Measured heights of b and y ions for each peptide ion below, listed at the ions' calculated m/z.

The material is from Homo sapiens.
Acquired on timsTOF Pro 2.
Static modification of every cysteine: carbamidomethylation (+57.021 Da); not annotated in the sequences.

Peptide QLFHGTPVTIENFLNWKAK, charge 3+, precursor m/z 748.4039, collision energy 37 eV
389.218: 593 b3;
391.203: 889 b7^2+;
532.324: 400 y4;
575.306: 799 y9^2+;
612.325: 709 b11^2+;
646.367: 329 y5;
669.346: 658 b12^2+;
684.346: 232 b6;
742.880: 735 b13^2+;
759.451: 902 y6;
780.433: 999 y13^2+;
880.468: 548 b8;
906.520: 580 y7;
927.997: 567 y16^2+;
981.515: 303 b9;
1001.531: 535 y17^2+;
1020.562: 470 y8;
1049.049: 831 b18^2+;
1094.599: 574 b10;
1149.605: 290 y9;
1223.642: 554 b11;
1262.689: 464 y10;
1363.737: 219 y11

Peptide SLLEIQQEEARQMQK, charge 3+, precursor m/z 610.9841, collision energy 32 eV
201.123: 496 b2;
314.207: 223 b3;
406.212: 526 y3;
443.250: 277 b4;
510.251: 641 y8^2+;
534.270: 400 y4;
574.280: 411 y9^2+;
638.309: 373 y10^2+;
690.372: 277 y5;
694.851: 999 y11^2+;
759.372: 768 y12^2+;
778.891: 123 b13^2+;
815.914: 745 y13^2+;
872.457: 427 y14^2+;
890.451: 200 y7;
1019.494: 430 y8;
1070.536: 457 b9;
1141.573: 346 b10;
1147.552: 261 y9

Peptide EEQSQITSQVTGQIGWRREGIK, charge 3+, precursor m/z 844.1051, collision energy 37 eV
387.151: 893 b3;
474.183: 548 b4;
501.286: 610 y8^2+;
557.828: 530 y9^2+;
602.242: 866 b5;
715.326: 716 b6;
814.455: 813 y14^2+;
857.971: 460 y15^2+;
903.405: 575 b8;
908.495: 973 y16^2+;
965.037: 778 y17^2+;
1029.066: 999 y18^2+;
1072.582: 460 y19^2+;
1130.532: 575 b10;
1136.611: 495 y20^2+

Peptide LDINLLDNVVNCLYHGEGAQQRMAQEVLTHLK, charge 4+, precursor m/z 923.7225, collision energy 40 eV
456.245: 480 b4;
569.329: 999 b5;
682.413: 633 b6;
797.440: 572 b7;
1010.552: 374 b9;
1038.594: 610 y9;
1109.620: 564 b10;
1223.663: 488 b11

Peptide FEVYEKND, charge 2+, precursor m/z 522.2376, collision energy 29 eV
277.118: 258 b2;
376.183: 406 y3;
376.187: 247 b3;
505.225: 317 y4;
539.250: 204 b4;
668.289: 299 y5;
668.293: 799 b5;
767.357: 999 y6;
796.388: 159 b6;
896.400: 333 y7;
910.430: 93 b7

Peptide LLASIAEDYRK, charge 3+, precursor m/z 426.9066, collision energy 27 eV
391.196: 738 y6^2+;
447.738: 354 y7^2+;
466.277: 461 y3;
491.254: 454 y8^2+;
526.772: 342 y9^2+;
581.304: 361 y4;
583.314: 409 y10^2+;
710.347: 326 y5;
781.384: 999 y6;
894.468: 251 y7;
981.500: 338 y8;
1052.537: 280 y9

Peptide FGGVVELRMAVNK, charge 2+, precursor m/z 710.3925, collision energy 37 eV
361.187: 999 b4;
562.302: 559 y5;
718.403: 480 y6;
831.487: 464 y7;
960.530: 677 y8;
1059.598: 732 y9;
1060.561: 362 b10;
1159.629: 464 b11;
1273.672: 598 b12

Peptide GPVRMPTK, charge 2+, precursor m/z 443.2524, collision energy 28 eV
248.160: 544 y2;
254.150: 454 b3;
345.213: 411 y3;
410.251: 999 b4;
476.254: 289 y4;
541.292: 685 b5;
632.355: 159 y5;
638.344: 144 b6;
731.423: 303 y6;
739.392: 350 b7;
828.476: 397 y7